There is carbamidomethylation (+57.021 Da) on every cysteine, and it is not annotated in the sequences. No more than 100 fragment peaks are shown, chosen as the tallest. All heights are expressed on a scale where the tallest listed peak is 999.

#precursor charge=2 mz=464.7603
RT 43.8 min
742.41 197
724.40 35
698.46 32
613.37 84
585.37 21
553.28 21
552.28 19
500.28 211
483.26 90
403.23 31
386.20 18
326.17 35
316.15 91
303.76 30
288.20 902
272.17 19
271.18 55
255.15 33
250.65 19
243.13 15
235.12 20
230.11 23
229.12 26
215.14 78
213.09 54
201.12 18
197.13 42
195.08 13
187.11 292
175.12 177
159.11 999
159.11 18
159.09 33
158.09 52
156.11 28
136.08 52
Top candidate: SVEIPDLR - secure
Mass error: +3.8 ppm
Share of listed intensity explained: 90%
Cleavages seen: 6 of 7
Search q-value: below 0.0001
Protein: Tenascin (TNC, A0A3Q2HD92)
Residues: 1310-1317
Taxon: Equus caballus
Neutral mass: 927.506 Da
Residues whose order the peaks leave open: S1-V2
What each peak is:
- y1-NH3, 158.09
- a2, 159.11
- y1, 175.12
- b2, 187.11
- internal-VE-CO, 201.12
- internal-PD, 213.09
- internal-EI-CO, 215.14
- internal-VE, 229.12
- internal-EI, 243.13
- y4²⁺, 250.65
- y2-NH3, 271.18
- y2, 288.20
- b3, 316.15
- internal-IPD, 326.17
- y3-NH3, 386.20
- y3, 403.23
- y4-NH3, 483.26
- y4, 500.28
- y5, 613.37
- y6-H2O, 724.40
- y6, 742.41

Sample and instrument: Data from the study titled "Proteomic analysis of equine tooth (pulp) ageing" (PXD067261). The sample was prepared from Equus caballus. Conditions of this sample: material: dental pulp of cheek tooth; extract: guanidine hydrochloride extract. Proteins were cut into peptides with trypsin. Measurements were performed with Q Exactive HF as the instrument.